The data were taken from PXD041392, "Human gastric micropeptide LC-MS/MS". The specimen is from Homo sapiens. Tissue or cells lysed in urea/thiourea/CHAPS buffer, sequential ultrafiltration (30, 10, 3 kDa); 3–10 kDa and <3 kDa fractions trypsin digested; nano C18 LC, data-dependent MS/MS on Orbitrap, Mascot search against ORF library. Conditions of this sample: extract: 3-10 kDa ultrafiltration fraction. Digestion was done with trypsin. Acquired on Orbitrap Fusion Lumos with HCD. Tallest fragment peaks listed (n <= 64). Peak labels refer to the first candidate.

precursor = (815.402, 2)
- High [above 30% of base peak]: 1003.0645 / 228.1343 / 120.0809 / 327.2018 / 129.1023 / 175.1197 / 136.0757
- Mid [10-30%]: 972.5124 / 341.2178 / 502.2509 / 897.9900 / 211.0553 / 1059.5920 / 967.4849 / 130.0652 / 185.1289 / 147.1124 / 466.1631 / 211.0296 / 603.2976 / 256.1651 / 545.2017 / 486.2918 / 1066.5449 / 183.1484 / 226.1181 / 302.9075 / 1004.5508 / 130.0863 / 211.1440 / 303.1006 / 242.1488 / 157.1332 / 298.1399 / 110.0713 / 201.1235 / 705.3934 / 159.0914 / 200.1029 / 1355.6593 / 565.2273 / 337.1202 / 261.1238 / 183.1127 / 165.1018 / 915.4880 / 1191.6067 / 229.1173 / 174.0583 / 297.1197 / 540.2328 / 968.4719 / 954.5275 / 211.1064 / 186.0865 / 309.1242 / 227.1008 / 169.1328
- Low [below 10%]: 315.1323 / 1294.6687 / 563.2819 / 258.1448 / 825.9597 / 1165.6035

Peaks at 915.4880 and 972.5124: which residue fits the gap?
Here the gap is 57.0244, a match for glycine (G) with its residue mass of 57.0215.

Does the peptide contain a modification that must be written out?
Yes. Mods: acetylation on the N-terminus.

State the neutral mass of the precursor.
In daltons, 1628.789, from (m/z − 1.00728) × 2.

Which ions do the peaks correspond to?
147.1124	y1 +K
486.2918	y4 +PEL
915.4880	y8
972.5124	y9 +G
174.0583	b1 +[Acetyl]-M
303.1006	b2 +E
545.2017	b5 +ANG
129.1023	y1-H2O
130.0863	y1-NH3
120.0809	F immonium

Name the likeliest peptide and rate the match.
[Acetyl]-MEANGLGPQGFPELK (very strong)

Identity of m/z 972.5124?
m/z 972.5124, ion y9, the last 9 residues (GPQGFPELK), charge 1+.